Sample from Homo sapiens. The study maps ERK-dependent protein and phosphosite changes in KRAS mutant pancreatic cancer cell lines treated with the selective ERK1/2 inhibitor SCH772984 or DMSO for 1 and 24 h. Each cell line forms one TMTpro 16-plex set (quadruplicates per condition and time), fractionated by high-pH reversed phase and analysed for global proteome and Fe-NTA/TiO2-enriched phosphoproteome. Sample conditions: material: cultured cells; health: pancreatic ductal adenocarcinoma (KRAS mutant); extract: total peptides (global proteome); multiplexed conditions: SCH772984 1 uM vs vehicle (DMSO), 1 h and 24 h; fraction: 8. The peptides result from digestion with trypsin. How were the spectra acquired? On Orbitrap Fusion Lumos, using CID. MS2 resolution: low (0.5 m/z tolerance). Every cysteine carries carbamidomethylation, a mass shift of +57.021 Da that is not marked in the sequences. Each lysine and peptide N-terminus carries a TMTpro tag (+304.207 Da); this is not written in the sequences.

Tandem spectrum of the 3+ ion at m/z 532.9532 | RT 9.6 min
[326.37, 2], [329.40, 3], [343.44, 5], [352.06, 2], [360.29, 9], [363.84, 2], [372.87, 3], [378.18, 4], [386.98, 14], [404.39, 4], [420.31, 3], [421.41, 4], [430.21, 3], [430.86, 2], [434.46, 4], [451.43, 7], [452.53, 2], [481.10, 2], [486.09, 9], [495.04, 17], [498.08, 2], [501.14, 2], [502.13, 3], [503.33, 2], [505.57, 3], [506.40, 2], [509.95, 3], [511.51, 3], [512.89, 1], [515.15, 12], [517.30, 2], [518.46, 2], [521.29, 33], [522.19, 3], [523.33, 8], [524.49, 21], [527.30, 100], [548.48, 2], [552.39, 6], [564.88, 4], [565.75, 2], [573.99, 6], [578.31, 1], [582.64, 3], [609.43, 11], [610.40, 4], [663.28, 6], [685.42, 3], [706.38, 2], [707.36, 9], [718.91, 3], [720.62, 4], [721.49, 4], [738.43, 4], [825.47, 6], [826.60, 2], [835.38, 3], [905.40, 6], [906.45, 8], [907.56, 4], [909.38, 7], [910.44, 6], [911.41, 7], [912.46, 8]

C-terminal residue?
K, lysine.

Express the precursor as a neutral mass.
Mass (neutral) 1595.838 Da, computed as (m/z − 1.00728) × 3.

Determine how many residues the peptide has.
The peptide is 9 residues long.

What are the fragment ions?
451.43: y1
552.39: y2
609.43: y3
738.43: y4
825.47: y5
912.46: y6
685.42: b3
386.98: b4²⁺
430.21: b5²⁺
495.04: b6²⁺
523.33: b7²⁺
486.09: b6-H2O²⁺ or b6-NH3²⁺
527.30: precursor-H2O³⁺
452.53: y1 M+1
610.40: y3 M+1
826.60: y5 M+1

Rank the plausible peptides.
ENHSSEGTK (confidence 99%)

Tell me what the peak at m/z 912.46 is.
Ion y6 is the peak at m/z 912.46: the last 6 residues (SSEGTK), charge 1+.

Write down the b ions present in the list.
b3, b4, b5, b6 and b7.